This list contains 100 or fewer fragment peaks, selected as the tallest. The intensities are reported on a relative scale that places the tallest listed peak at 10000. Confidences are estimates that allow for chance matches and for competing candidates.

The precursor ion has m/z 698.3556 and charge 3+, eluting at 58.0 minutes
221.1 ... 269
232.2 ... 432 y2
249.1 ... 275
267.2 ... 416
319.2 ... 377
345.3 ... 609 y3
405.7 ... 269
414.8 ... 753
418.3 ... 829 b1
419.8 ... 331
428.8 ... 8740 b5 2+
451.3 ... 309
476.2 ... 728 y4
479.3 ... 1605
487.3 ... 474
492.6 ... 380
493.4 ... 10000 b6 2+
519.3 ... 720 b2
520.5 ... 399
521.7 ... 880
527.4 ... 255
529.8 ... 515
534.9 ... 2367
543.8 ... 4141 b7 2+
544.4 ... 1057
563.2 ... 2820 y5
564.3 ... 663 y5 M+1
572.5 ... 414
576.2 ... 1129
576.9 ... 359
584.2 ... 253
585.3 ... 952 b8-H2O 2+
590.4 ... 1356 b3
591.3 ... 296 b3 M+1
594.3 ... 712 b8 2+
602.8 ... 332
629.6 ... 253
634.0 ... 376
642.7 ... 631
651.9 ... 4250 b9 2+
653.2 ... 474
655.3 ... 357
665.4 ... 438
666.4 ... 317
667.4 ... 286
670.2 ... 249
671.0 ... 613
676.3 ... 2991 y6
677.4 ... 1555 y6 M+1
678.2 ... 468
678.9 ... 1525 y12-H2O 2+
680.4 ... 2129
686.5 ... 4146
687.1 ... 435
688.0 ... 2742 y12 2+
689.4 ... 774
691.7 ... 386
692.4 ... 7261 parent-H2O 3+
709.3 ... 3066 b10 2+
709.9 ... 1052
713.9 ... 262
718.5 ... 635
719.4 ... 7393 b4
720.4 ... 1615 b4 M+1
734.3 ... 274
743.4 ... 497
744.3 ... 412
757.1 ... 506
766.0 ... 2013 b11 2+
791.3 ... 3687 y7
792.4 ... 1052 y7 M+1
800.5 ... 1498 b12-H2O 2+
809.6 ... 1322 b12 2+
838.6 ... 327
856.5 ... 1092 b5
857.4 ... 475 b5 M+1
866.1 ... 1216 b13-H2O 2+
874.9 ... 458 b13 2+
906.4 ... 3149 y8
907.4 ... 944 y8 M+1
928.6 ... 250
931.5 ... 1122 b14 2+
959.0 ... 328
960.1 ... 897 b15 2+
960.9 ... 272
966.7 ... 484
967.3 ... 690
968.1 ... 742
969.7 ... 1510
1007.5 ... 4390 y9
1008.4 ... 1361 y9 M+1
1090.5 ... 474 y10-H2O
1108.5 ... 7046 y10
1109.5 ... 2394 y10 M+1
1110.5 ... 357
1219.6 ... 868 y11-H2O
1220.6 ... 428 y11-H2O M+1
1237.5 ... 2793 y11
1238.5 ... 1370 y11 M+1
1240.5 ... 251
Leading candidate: [TMTpro]-ITAEHETTDDLSMLGR - 0.99
Modifications: a TMTpro tag on the N-terminus
Calculated monoisotopic mass: 2092.0431 Da
Backbone bonds with an ion: 15 of 15
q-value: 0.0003
Protein: Potassium voltage-gated channel subfamily KQT member 5 (KCNQ5, Q9NR82)
Protein positions: 590-605
Protein's organism: Homo sapiens

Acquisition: The sample was prepared from Homo sapiens. Conditions of this sample: strain: neuroblastoma cell line expressing inducible ALK-BirA*; material: cells; extract: streptavidin pull-down of biotinylated proteins. Digestion of the proteins employed trypsin. Instrument = Orbitrap Fusion Lumos; fragmentation = CID. Low-resolution MS/MS; allow 0.5 m/z on fragment masses.